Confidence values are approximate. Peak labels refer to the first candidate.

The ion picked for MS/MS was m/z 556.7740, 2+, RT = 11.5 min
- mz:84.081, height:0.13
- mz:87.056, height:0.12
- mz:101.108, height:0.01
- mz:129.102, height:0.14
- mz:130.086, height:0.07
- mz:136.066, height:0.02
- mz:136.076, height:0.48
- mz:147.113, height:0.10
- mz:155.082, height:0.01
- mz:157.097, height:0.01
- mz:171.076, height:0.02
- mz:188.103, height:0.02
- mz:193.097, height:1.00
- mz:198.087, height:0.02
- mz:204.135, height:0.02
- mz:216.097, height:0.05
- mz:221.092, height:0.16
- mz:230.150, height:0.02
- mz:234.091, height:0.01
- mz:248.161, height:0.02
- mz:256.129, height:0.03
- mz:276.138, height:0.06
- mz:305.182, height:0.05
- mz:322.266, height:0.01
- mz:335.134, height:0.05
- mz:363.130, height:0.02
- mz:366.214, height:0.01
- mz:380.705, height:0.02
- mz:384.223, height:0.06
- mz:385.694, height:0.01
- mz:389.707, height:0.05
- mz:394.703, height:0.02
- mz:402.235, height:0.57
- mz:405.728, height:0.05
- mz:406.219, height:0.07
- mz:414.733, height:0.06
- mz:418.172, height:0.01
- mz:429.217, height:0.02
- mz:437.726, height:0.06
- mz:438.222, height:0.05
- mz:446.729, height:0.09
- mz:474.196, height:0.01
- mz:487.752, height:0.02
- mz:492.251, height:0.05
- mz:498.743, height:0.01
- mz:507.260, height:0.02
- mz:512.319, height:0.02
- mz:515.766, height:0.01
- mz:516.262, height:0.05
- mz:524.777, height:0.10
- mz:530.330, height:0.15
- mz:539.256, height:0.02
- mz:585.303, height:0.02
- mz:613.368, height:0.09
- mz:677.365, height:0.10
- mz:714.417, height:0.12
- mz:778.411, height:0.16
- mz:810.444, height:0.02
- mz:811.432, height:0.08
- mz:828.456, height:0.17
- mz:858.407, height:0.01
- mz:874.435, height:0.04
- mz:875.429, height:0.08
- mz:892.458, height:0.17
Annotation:
147.113,y1 +K
248.161,y2 +T
305.182,y3 +G
402.235,y4 +P
530.330,y5 +K
677.365,y6 +M(ox)
778.411,y7 +T
389.707,y7^2
892.458,y8 +N
446.729,y8^2
221.092,b2 +GY
335.134,b3 +N
129.102,y1-H2O
130.086,y1-NH3
230.150,y2-H2O
384.223,y4-H2O
512.319,y5-H2O
613.368,y6-CH4SO
714.417,y7-CH4SO
380.705,y7-H2O^2
828.456,y8-CH4SO
874.435,y8-H2O
875.429,y8-NH3
414.733,y8-CH4SO^2
437.726,y8-H2O^2
438.222,y8-NH3^2
418.172,b4-H2O
193.097,a2
524.777,precursor-CH4SO^2
155.082,internal PG
188.103,internal NT-CO
198.087,internal NT-H2O
216.097,internal NT
256.129,internal PGT
276.138,internal M(ox)K
84.081,immonium K-NH3
87.056,immonium N
101.108,immonium K
136.076,immonium Y
Possible sequences:
1. GYNTM(ox)KPGTK | 99%
PTMs: oxidation on M5
Formula: C47H77N13O16S
Monoisotopic mass: 1111.5332 Da
Mass error: +0.2 ppm
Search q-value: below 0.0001
Species: Mytilus edulis
Measured neutral mass: 1111.533 Da

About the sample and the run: Organism(s): Mytilus edulis. Sample details: material: digestive gland mitochondria; extract: phosphoprotein enrichment; treatment: hypoxia-reoxygenation (10 min anoxia, 15 min reoxygenation). Digestion of the proteins employed trypsin. Which instrument? Q Exactive.